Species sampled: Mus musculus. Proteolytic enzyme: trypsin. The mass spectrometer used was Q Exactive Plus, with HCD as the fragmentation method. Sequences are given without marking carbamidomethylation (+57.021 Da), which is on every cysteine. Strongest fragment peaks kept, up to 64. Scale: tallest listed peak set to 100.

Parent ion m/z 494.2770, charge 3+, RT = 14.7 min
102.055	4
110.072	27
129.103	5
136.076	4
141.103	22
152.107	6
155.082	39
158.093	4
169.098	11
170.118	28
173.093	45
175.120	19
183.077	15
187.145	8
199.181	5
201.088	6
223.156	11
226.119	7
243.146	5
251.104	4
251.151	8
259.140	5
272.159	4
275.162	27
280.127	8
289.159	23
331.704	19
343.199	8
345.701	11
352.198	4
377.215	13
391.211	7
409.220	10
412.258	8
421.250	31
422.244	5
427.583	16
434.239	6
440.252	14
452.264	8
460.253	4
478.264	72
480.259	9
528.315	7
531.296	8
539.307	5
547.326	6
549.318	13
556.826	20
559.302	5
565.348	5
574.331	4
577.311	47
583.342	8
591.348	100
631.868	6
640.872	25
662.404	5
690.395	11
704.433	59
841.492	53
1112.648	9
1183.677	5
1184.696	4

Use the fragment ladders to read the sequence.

The neutral mass calculated from the precursor m/z 494.2770 and charge 3+ is 1479.809 Da.

The y ladder begins at 19.018 (water plus a proton) and is read from the C-terminus:
y1 175.120: +156.102 = R
y3 377.215: +202.095 = a gap that fits A + M, or T + T (order open)
y4 478.264: +101.049 = T
y5 591.348: +113.084 = L/I
y6 704.433: +113.085 = L/I
y7 841.492: +137.059 = H
y? 1112.648: +271.156 = an open gap
y? 1183.677: +71.029 = A
What is left from the last y ion to MH+: 297.14 = an open gap

So far the sequence reads {297.14}A{271.156}HLLT{202.095}R, with masses in place of the unread parts. Each L may be isoleucine.

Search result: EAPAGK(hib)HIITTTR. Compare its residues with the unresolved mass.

EAP accounts for the 297.14 gap (calc. 297.132).
GK(hib) accounts for the 271.156 gap (calc. 271.153).
TT accounts for the 202.095 gap (calc. 202.095).
The whole peptide comes to 1479.805 Da, against 1479.809 measured.

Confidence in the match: 90%
Assignments:
| m/z | ion |
|---|---|
| 102.055 | a1 |
| 110.072 | imm. H |
| 141.103 | int. AP-CO |
| 158.093 | y1-NH3 |
| 169.098 | int. AP |
| 173.093 | a2 |
| 175.120 | y1 |
| 183.077 | b2-H2O |
| 201.088 | b2 |
| 223.156 | int. HI-CO |
| 226.119 | int. PAG |
| 251.151 | int. HI |
| 259.140 | y2-NH3 |
| 272.159 | int. GK(hib) |
| 280.127 | b3-H2O |
| 343.199 | int. AGK(hib) |
| 352.198 | int. K(hib)H |
| 377.215 | y3 |
| 409.220 | int. GK(hib)H |
| 421.250 | y7²⁺ |
| 427.583 | y11³⁺ |
| 440.252 | int. PAGK(hib) |
| 460.253 | y4-H2O |
| 478.264 | y4 |
| 480.259 | int. AGK(hib)H |
| 528.315 | y8²⁺ |
| 556.826 | y9²⁺ |
| 577.311 | int. PAGK(hib)H |
| 583.342 | y10-H2O²⁺ |
| 591.348 | y5 |
| 631.868 | y11-H2O²⁺ |
| 640.872 | y11²⁺ |
| 690.395 | int. PAGK(hib)HI |
| 704.433 | y6 |
| 841.492 | y7 |
| 1112.648 | y9 |
| 1183.677 | y10 |